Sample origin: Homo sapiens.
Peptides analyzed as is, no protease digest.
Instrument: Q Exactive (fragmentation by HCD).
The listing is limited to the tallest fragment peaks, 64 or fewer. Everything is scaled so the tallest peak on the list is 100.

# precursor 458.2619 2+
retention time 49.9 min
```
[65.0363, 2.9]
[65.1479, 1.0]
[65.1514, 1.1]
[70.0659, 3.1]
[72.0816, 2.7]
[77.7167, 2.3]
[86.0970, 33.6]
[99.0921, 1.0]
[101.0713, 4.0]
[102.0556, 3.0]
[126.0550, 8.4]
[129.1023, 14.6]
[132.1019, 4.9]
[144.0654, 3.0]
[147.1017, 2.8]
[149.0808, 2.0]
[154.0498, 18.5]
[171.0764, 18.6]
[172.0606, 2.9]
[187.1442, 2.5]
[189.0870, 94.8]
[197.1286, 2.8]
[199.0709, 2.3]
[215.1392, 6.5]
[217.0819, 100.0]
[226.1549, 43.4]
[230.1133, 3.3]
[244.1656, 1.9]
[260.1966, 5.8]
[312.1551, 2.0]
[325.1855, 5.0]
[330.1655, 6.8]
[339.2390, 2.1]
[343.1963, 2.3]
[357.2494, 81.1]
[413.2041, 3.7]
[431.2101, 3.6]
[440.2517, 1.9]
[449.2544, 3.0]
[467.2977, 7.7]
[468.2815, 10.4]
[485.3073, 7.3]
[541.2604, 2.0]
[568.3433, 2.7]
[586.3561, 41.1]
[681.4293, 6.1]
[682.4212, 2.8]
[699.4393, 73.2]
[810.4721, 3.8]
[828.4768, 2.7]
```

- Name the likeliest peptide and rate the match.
  - SELTQPKL (firm)

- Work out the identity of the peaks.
  217.08 b2; 189.09 a2; 357.25 y3; 699.44 y6; 226.15 internal-PK; 586.36 y5; 86.10 immonium L/I; 468.28 y4-NH3; 467.30 y4-H2O; 485.31 y4; 330.17 b3; 215.14 internal-LT; 681.43 y6-H2O; 260.20 y2; 325.19 internal-LTQ-H2O; 132.10 y1; 101.07 immonium Q; 810.47 y7-H2O; 413.20 b4-H2O; 431.21 b4; 230.11 internal-TQ; 70.07 immonium P; 449.25 p-H2O++; 102.06 immonium E; 197.13 internal-LT-H2O; 568.34 y5-H2O; 828.48 y7; 187.14 internal-LT-CO; 343.20 internal-LTQ; 199.07 b2-H2O; 339.24 y3-H2O; 541.26 b5-H2O; 312.16 b3-H2O; 440.25 internal-LTQP